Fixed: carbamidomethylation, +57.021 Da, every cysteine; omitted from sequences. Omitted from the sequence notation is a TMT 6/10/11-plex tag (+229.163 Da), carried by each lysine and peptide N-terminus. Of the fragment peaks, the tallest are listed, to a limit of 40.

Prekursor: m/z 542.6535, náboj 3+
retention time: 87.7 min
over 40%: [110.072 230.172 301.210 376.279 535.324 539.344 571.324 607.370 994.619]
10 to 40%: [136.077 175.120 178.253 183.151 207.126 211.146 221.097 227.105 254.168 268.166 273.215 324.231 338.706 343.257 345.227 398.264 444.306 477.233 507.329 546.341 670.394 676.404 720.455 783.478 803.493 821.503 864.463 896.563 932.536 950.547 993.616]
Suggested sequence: not identified
Neutral mass: 1624.939 Da

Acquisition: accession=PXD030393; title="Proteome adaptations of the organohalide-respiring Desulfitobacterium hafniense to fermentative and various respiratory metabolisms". The sample is from Desulfitobacterium hafniense DCB-2. The sample: strain: DCB-2; material: cells; extract: OFF-Gel peptide fraction; fraction: 09. Protein cleavage by trypsin. Instrument = Orbitrap Fusion Lumos; fragmentation = HCD.